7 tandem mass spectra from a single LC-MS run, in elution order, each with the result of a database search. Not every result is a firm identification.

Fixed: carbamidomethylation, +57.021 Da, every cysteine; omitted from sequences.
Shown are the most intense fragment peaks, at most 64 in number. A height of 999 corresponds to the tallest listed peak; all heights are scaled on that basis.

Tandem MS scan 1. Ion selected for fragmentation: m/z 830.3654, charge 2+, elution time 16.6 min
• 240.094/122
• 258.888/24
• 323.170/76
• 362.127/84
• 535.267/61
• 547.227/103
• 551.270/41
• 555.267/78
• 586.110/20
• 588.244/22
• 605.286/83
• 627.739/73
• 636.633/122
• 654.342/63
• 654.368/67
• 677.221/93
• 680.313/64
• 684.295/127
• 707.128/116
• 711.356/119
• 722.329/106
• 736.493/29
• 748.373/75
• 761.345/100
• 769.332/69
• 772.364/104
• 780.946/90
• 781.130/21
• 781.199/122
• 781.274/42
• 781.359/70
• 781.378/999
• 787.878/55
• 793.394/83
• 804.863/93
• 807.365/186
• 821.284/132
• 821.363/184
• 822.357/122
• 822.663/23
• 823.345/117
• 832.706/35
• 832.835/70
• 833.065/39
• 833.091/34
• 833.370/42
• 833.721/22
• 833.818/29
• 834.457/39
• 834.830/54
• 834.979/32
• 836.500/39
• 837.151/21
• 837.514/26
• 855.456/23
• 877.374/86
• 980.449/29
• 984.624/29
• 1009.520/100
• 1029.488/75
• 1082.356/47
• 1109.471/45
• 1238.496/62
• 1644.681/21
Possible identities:
#1 GQGRSS[+79.9663]VDLEESSTK, 60%
#2 GQGRS[+79.9663]SVDLEESSTK, 30%
Protein: Biorientation of chromosomes in cell division protein 1-like 1 (BOD1L1, Q8NFC6)
Fragment assignments for the leading candidate:
• 240.094/122 [?]
• 258.888/24 [?]
• 323.170/76 [?]
• 362.127/84 [?]
• 535.267/61 [?]
• 547.227/103 [?]
• 551.270/41 [y5]
• 555.267/78 [b6-H3PO4]
• 586.110/20 [?]
• 588.244/22 [?]
• 605.286/83 [?]
• 627.739/73 [?]
• 636.633/122 [?]
• 654.342/63 [b7-H3PO4]
• 654.368/67 [?]
• 677.221/93 [?]
• 680.313/64 [y6]
• 684.295/127 [?]
• 707.128/116 [?]
• 711.356/119 [?]
• 722.329/106 [?]
• 736.493/29 [?]
• 748.373/75 [?]
• 761.345/100 [?]
• 769.332/69 [?]
• 772.364/104 [?]
• 780.946/90 [?]
• 781.130/21 [?]
• 781.199/122 [?]
• 781.274/42 [?]
• 781.359/70 [?]
• 781.378/999 [p-H3PO4++]
• 787.878/55 [?]
• 793.394/83 [y7]
• 804.863/93 [?]
• 807.365/186 [?]
• 821.284/132 [?]
• 821.363/184 [p-H2O++]
• 822.357/122 [?]
• 822.663/23 [?]
• 823.345/117 [?]
• 832.706/35 [?]
• 832.835/70 [?]
• 833.065/39 [?]
• 833.091/34 [?]
• 833.370/42 [?]
• 833.721/22 [?]
• 833.818/29 [?]
• 834.457/39 [?]
• 834.830/54 [?]
• 834.979/32 [?]
• 836.500/39 [?]
• 837.151/21 [?]
• 837.514/26 [?]
• 855.456/23 [?]
• 877.374/86 [?]
• 980.449/29 [?]
• 984.624/29 [?]
• 1009.520/100 [?]
• 1029.488/75 [?]
• 1082.356/47 [?]
• 1109.471/45 [b10]
• 1238.496/62 [b11]
• 1644.681/21 [?]

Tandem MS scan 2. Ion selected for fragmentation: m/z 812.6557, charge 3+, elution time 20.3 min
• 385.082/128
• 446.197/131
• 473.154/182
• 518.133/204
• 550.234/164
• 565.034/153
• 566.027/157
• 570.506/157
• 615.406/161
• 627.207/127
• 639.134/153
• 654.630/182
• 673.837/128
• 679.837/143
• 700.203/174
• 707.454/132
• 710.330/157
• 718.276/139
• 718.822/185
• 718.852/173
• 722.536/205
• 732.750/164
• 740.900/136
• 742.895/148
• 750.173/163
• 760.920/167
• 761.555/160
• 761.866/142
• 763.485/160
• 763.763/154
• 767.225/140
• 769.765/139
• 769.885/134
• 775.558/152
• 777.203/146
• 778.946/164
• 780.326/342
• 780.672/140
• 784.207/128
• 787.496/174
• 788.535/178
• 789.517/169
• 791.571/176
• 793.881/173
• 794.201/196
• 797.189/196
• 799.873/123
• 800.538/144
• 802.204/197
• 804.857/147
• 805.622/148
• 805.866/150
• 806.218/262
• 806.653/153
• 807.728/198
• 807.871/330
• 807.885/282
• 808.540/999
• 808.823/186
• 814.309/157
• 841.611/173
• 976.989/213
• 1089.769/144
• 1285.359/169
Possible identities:
#1 RGDSQECS[+79.9663]PRSCPELTS[+79.9663]GPR, 30%
#2 RGDSQECS[+79.9663]PRSCPELT[+79.9663]SGPR, 10%
#3 RGDS[+79.9663]QECSPRSCPELTS[+79.9663]GPR, 10%
#4 RGDSQECS[+79.9663]PRS[+79.9663]CPELTSGPR, 5%
Fragment assignments for the leading candidate:
• 385.082/128 [?]
• 446.197/131 [?]
• 473.154/182 [?]
• 518.133/204 [?]
• 550.234/164 [?]
• 565.034/153 [?]
• 566.027/157 [?]
• 570.506/157 [?]
• 615.406/161 [?]
• 627.207/127 [?]
• 639.134/153 [?]
• 654.630/182 [?]
• 673.837/128 [?]
• 679.837/143 [?]
• 700.203/174 [?]
• 707.454/132 [?]
• 710.330/157 [y6]
• 718.276/139 [?]
• 718.822/185 [y12++]
• 718.852/173 [?]
• 722.536/205 [?]
• 732.750/164 [?]
• 740.900/136 [?]
• 742.895/148 [?]
• 750.173/163 [?]
• 760.920/167 [?]
• 761.555/160 [?]
• 761.866/142 [?]
• 763.485/160 [?]
• 763.763/154 [?]
• 767.225/140 [?]
• 769.765/139 [?]
• 769.885/134 [?]
• 775.558/152 [?]
• 777.203/146 [?]
• 778.946/164 [?]
• 780.326/342 [?]
• 780.672/140 [?]
• 784.207/128 [?]
• 787.496/174 [?]
• 788.535/178 [?]
• 789.517/169 [?]
• 791.571/176 [?]
• 793.881/173 [?]
• 794.201/196 [?]
• 797.189/196 [?]
• 799.873/123 [?]
• 800.538/144 [?]
• 802.204/197 [?]
• 804.857/147 [?]
• 805.622/148 [?]
• 805.866/150 [?]
• 806.218/262 [?]
• 806.653/153 [p-H2O+++]
• 807.728/198 [?]
• 807.871/330 [?]
• 807.885/282 [?]
• 808.540/999 [?]
• 808.823/186 [?]
• 814.309/157 [?]
• 841.611/173 [?]
• 976.989/213 [?]
• 1089.769/144 [?]
• 1285.359/169 [?]

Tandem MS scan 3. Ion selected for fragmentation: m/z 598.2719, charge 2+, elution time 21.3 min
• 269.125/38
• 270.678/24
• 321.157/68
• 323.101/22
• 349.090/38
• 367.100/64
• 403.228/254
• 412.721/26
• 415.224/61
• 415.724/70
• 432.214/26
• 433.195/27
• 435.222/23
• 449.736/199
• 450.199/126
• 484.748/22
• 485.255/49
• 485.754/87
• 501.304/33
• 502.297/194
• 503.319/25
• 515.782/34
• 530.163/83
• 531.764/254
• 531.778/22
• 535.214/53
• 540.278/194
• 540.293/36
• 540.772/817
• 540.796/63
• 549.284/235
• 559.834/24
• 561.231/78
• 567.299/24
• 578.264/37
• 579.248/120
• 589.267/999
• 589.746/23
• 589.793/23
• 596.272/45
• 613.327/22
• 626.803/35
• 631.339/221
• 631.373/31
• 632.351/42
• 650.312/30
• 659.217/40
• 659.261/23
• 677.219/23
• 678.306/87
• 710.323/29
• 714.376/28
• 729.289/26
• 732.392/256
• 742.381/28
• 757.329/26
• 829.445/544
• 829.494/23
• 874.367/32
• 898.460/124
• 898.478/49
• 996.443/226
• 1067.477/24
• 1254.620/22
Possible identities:
#1 QAS[+79.9663]PTEVVER, 99%
Precursor error: +0.9 ppm
Bonds covered: 7 of 9
Protein: Pumilio homolog 2 (PUM2, Q8TB72)
Fragment assignments:
• 269.125/38 [b3-H3PO4]
• 270.678/24 [?]
• 321.157/68 [?]
• 323.101/22 [?]
• 349.090/38 [b3-H2O]
• 367.100/64 [b3]
• 403.228/254 [y3]
• 412.721/26 [?]
• 415.224/61 [y7++]
• 415.724/70 [?]
• 432.214/26 [?]
• 433.195/27 [?]
• 435.222/23 [?]
• 449.736/199 [y8-H3PO4++]
• 450.199/126 [?]
• 484.748/22 [?]
• 485.255/49 [y9-H3PO4++]
• 485.754/87 [?]
• 501.304/33 [?]
• 502.297/194 [y4]
• 503.319/25 [?]
• 515.782/34 [?]
• 530.163/83 [?]
• 531.764/254 [?]
• 531.778/22 [?]
• 535.214/53 [?]
• 540.278/194 [?]
• 540.293/36 [?]
• 540.772/817 [?]
• 540.796/63 [?]
• 549.284/235 [p-H3PO4++]
• 559.834/24 [?]
• 561.231/78 [?]
• 567.299/24 [?]
• 578.264/37 [?]
• 579.248/120 [?]
• 589.267/999 [p-H2O++]
• 589.746/23 [p-NH3++]
• 589.793/23 [?]
• 596.272/45 [b6-H3PO4]
• 613.327/22 [y5-H2O]
• 626.803/35 [?]
• 631.339/221 [y5]
• 631.373/31 [?]
• 632.351/42 [?]
• 650.312/30 [?]
• 659.217/40 [?]
• 659.261/23 [?]
• 677.219/23 [b6-NH3]
• 678.306/87 [?]
• 710.323/29 [?]
• 714.376/28 [y6-H2O]
• 729.289/26 [?]
• 732.392/256 [y6]
• 742.381/28 [?]
• 757.329/26 [?]
• 829.445/544 [y7]
• 829.494/23 [?]
• 874.367/32 [b8-H2O]
• 898.460/124 [y8-H3PO4]
• 898.478/49 [?]
• 996.443/226 [y8]
• 1067.477/24 [y9]
• 1254.620/22 [?]

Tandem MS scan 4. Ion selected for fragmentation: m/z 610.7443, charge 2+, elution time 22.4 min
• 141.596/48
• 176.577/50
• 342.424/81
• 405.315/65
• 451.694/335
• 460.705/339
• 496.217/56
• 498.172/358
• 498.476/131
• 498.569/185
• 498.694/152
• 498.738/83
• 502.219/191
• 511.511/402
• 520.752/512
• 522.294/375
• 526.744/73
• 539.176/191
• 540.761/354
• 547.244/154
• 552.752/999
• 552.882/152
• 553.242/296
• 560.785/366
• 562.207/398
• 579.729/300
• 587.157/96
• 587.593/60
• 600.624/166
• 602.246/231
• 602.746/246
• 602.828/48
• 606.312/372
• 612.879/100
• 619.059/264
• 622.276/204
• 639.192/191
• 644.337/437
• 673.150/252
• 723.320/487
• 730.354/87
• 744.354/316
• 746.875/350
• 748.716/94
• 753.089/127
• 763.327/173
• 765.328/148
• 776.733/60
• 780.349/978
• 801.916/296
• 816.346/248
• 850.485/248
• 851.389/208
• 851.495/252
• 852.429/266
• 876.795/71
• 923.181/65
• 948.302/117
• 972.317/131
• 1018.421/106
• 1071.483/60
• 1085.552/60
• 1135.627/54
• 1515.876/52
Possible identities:
#1 TTS[+79.9663]AGTGGM[+15.9949]WR, 55%
#2 T[+79.9663]TSAGTGGM[+15.9949]WR, 25%
#3 TT[+79.9663]SAGTGGM[+15.9949]WR, 20%
Protein: Protein transport protein Sec61 subunit beta (SEC61B, P60468)
Fragment assignments for the leading candidate:
• 141.596/48 [?]
• 176.577/50 [?]
• 342.424/81 [?]
• 405.315/65 [?]
• 451.694/335 [?]
• 460.705/339 [y9-H3PO4++]
• 496.217/56 [?]
• 498.172/358 [?]
• 498.476/131 [?]
• 498.569/185 [?]
• 498.694/152 [?]
• 498.738/83 [?]
• 502.219/191 [?]
• 511.511/402 [?]
• 520.752/512 [?]
• 522.294/375 [?]
• 526.744/73 [?]
• 539.176/191 [?]
• 540.761/354 [?]
• 547.244/154 [y4-H2O]
• 552.752/999 [?]
• 552.882/152 [?]
• 553.242/296 [?]
• 560.785/366 [?]
• 562.207/398 [?]
• 579.729/300 [?]
• 587.157/96 [?]
• 587.593/60 [?]
• 600.624/166 [?]
• 602.246/231 [?]
• 602.746/246 [?]
• 602.828/48 [?]
• 606.312/372 [?]
• 612.879/100 [?]
• 619.059/264 [?]
• 622.276/204 [y5]
• 639.192/191 [?]
• 644.337/437 [?]
• 673.150/252 [?]
• 723.320/487 [y6]
• 730.354/87 [?]
• 744.354/316 [?]
• 746.875/350 [?]
• 748.716/94 [?]
• 753.089/127 [?]
• 763.327/173 [y7-NH3]
• 765.328/148 [?]
• 776.733/60 [?]
• 780.349/978 [y7]
• 801.916/296 [?]
• 816.346/248 [?]
• 850.485/248 [?]
• 851.389/208 [y8]
• 851.495/252 [?]
• 852.429/266 [?]
• 876.795/71 [?]
• 923.181/65 [?]
• 948.302/117 [?]
• 972.317/131 [?]
• 1018.421/106 [?]
• 1071.483/60 [?]
• 1085.552/60 [?]
• 1135.627/54 [?]
• 1515.876/52 [?]

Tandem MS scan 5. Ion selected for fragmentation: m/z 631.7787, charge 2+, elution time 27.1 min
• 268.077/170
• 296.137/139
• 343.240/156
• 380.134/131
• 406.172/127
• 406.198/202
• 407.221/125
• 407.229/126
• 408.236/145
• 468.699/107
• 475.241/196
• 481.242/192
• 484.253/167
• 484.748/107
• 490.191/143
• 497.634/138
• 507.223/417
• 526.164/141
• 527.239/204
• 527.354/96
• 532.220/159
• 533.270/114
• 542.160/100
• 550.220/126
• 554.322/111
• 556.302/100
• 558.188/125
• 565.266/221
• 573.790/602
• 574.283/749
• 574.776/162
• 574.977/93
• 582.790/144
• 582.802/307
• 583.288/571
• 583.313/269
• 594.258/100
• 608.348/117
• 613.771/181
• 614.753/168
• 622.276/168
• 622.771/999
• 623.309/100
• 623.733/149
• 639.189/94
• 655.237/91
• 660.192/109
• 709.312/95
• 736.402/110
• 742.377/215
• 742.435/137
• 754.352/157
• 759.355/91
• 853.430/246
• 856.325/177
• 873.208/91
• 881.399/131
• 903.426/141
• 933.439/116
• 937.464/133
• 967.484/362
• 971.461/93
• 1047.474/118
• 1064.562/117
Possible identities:
#1 QS[+79.9663]PQTSFPYK, 90%
Precursor error: +3.8 ppm
Bonds covered: 3 of 9
Protein: MAP7 domain-containing protein 3 (MAP7D3, Q8IWC1)
Fragment assignments:
• 268.077/170 [?]
• 296.137/139 [?]
• 343.240/156 [?]
• 380.134/131 [?]
• 406.172/127 [?]
• 406.198/202 [?]
• 407.221/125 [?]
• 407.229/126 [y3]
• 408.236/145 [?]
• 468.699/107 [?]
• 475.241/196 [y8-H2O++]
• 481.242/192 [?]
• 484.253/167 [y8++]
• 484.748/107 [?]
• 490.191/143 [?]
• 497.634/138 [?]
• 507.223/417 [?]
• 526.164/141 [?]
• 527.239/204 [?]
• 527.354/96 [?]
• 532.220/159 [?]
• 533.270/114 [?]
• 542.160/100 [?]
• 550.220/126 [?]
• 554.322/111 [?]
• 556.302/100 [?]
• 558.188/125 [?]
• 565.266/221 [?]
• 573.790/602 [?]
• 574.283/749 [?]
• 574.776/162 [?]
• 574.977/93 [?]
• 582.790/144 [p-H3PO4++]
• 582.802/307 [?]
• 583.288/571 [?]
• 583.313/269 [?]
• 594.258/100 [?]
• 608.348/117 [?]
• 613.771/181 [?]
• 614.753/168 [?]
• 622.276/168 [?]
• 622.771/999 [p-H2O++]
• 623.309/100 [?]
• 623.733/149 [?]
• 639.189/94 [?]
• 655.237/91 [?]
• 660.192/109 [?]
• 709.312/95 [?]
• 736.402/110 [?]
• 742.377/215 [y6]
• 742.435/137 [?]
• 754.352/157 [?]
• 759.355/91 [?]
• 853.430/246 [?]
• 856.325/177 [b7]
• 873.208/91 [?]
• 881.399/131 [?]
• 903.426/141 [?]
• 933.439/116 [?]
• 937.464/133 [?]
• 967.484/362 [y8]
• 971.461/93 [?]
• 1047.474/118 [?]
• 1064.562/117 [?]

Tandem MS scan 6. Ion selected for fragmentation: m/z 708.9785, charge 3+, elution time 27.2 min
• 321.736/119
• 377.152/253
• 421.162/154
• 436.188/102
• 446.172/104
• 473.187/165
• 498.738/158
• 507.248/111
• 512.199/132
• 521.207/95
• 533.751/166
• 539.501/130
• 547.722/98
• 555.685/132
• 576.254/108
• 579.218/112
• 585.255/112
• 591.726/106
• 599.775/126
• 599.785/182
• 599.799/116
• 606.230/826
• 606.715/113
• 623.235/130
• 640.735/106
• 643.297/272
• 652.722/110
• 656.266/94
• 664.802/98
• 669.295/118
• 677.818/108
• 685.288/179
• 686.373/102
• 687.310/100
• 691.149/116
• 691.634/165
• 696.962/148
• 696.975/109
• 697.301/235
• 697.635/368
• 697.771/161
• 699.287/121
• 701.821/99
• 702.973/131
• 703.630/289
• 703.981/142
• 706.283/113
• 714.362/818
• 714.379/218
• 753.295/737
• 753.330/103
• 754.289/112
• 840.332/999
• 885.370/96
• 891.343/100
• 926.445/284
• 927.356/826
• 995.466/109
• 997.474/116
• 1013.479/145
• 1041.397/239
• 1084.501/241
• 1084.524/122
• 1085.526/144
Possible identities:
#1 KLDVEEPDSANSSFY[+79.9663]STR, 90%
Precursor error: +4.1 ppm
Bonds covered: 8 of 17
Protein: Nuclear mitotic apparatus protein 1 (NUMA1, Q14980)
Fragment assignments:
• 321.736/119 [?]
• 377.152/253 [y5++]
• 421.162/154 [?]
• 436.188/102 [?]
• 446.172/104 [?]
• 473.187/165 [int(DVEE)]
• 498.738/158 [b9-NH3++]
• 507.248/111 [b9++]
• 512.199/132 [y8-H2O++]
• 521.207/95 [y8++]
• 533.751/166 [b10-H2O++]
• 539.501/130 [?]
• 547.722/98 [y9-H2O++]
• 555.685/132 [?]
• 576.254/108 [?]
• 579.218/112 [?]
• 585.255/112 [?]
• 591.726/106 [y10-NH3++]
• 599.775/126 [?]
• 599.785/182 [b11++]
• 599.799/116 [?]
• 606.230/826 [y4]
• 606.715/113 [?]
• 623.235/130 [?]
• 640.735/106 [?]
• 643.297/272 [b12++]
• 652.722/110 [?]
• 656.266/94 [?]
• 664.802/98 [?]
• 669.295/118 [?]
• 677.818/108 [b13-H2O++]
• 685.288/179 [?]
• 686.373/102 [a6]
• 687.310/100 [?]
• 691.149/116 [?]
• 691.634/165 [?]
• 696.962/148 [?]
• 696.975/109 [?]
• 697.301/235 [?]
• 697.635/368 [?]
• 697.771/161 [y12-NH3++]
• 699.287/121 [?]
• 701.821/99 [?]
• 702.973/131 [p-H2O+++]
• 703.630/289 [?]
• 703.981/142 [?]
• 706.283/113 [y12++]
• 714.362/818 [b6]
• 714.379/218 [?]
• 753.295/737 [y5]
• 753.330/103 [?]
• 754.289/112 [?]
• 840.332/999 [y6]
• 885.370/96 [?]
• 891.343/100 [?]
• 926.445/284 [b8]
• 927.356/826 [y7]
• 995.466/109 [b9-H2O]
• 997.474/116 [?]
• 1013.479/145 [b9]
• 1041.397/239 [y8]
• 1084.501/241 [?]
• 1084.524/122 [b10]
• 1085.526/144 [b10 M+1]

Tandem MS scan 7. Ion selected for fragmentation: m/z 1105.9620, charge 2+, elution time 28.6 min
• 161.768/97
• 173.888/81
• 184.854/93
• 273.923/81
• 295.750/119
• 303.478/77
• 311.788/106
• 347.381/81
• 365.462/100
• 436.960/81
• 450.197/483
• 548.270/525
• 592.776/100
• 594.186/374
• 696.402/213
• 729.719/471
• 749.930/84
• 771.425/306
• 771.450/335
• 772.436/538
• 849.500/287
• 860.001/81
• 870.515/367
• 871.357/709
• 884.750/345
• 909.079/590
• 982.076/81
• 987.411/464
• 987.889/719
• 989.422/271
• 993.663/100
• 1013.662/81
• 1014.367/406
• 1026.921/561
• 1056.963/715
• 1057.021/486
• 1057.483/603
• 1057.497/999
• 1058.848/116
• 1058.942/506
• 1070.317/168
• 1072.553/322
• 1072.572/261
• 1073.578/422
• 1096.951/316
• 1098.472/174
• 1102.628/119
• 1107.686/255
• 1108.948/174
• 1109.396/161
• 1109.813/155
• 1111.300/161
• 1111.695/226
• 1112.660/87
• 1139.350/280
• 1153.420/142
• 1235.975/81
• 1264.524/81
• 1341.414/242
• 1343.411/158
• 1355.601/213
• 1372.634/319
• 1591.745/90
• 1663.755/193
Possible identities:
#1 SAYQEY[+79.9663]DSDSDVPEELKR, 85%
Precursor error: +1.9 ppm
Bonds covered: 5 of 17
Protein: Syndetin (VPS50, Q96JG6)
Fragment assignments:
• 161.768/97 [?]
• 173.888/81 [?]
• 184.854/93 [?]
• 273.923/81 [?]
• 295.750/119 [?]
• 303.478/77 [?]
• 311.788/106 [?]
• 347.381/81 [?]
• 365.462/100 [?]
• 436.960/81 [?]
• 450.197/483 [b4]
• 548.270/525 [?]
• 592.776/100 [?]
• 594.186/374 [?]
• 696.402/213 [?]
• 729.719/471 [?]
• 749.930/84 [?]
• 771.425/306 [y6]
• 771.450/335 [?]
• 772.436/538 [?]
• 849.500/287 [?]
• 860.001/81 [?]
• 870.515/367 [y7]
• 871.357/709 [?]
• 884.750/345 [?]
• 909.079/590 [?]
• 982.076/81 [?]
• 987.411/464 [?]
• 987.889/719 [?]
• 989.422/271 [?]
• 993.663/100 [?]
• 1013.662/81 [?]
• 1014.367/406 [?]
• 1026.921/561 [y16++]
• 1056.963/715 [p-H3PO4++]
• 1057.021/486 [?]
• 1057.483/603 [?]
• 1057.497/999 [?]
• 1058.848/116 [?]
• 1058.942/506 [?]
• 1070.317/168 [?]
• 1072.553/322 [?]
• 1072.572/261 [y9]
• 1073.578/422 [?]
• 1096.951/316 [p-H2O++]
• 1098.472/174 [?]
• 1102.628/119 [?]
• 1107.686/255 [?]
• 1108.948/174 [?]
• 1109.396/161 [?]
• 1109.813/155 [?]
• 1111.300/161 [?]
• 1111.695/226 [?]
• 1112.660/87 [?]
• 1139.350/280 [b9]
• 1153.420/142 [?]
• 1235.975/81 [?]
• 1264.524/81 [?]
• 1341.414/242 [b11]
• 1343.411/158 [?]
• 1355.601/213 [?]
• 1372.634/319 [y12-NH3]
• 1591.745/90 [?]
• 1663.755/193 [?]

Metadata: In terms of species, the sample is from Homo sapiens. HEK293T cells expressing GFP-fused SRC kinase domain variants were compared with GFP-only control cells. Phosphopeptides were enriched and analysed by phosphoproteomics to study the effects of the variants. Sample conditions: strain: HEK293T; material: cell lysate; extract: TiO2 phosphopeptide enrichment. The proteins were cleaved with trypsin.